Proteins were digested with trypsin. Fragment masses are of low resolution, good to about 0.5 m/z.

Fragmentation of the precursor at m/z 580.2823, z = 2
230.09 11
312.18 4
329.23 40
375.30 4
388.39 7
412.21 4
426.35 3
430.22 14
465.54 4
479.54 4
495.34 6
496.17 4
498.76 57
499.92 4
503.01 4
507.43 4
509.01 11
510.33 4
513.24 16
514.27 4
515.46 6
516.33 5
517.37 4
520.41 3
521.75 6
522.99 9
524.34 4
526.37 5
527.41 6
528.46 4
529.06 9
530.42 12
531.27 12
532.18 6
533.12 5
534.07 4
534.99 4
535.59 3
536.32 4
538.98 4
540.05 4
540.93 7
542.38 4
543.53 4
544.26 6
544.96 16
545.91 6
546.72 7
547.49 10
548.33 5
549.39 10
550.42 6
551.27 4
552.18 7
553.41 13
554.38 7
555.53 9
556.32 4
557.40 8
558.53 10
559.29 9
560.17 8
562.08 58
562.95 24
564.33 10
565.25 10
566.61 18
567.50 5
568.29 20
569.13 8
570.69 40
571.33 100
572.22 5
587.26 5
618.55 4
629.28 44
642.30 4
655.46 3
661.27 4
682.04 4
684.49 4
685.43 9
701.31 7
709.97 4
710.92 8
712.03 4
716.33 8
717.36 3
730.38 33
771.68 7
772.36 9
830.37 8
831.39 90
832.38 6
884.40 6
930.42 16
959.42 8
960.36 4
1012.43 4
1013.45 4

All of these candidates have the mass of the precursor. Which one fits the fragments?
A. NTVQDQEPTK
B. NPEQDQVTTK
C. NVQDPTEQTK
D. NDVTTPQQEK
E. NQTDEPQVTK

Option D. Matched b and y ions: 4 for A, 3 for B, 4 for C, 13 for D and 5 for E.

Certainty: very strong
Ions assigned: 230.09: b_2 | 312.18: b_3-NH3 | 329.23: b_3 | 412.21: b_4-H2O | 430.22: b_4 | 513.24: b_5-H2O | 531.27: b_5 | 571.33: parent-H2O++ | 629.28: y_5 | 730.38: y_6 | 831.39: y_7 | 832.38: y_7 13C | 884.40: b_8 | 930.42: y_8 | 1013.45: b_9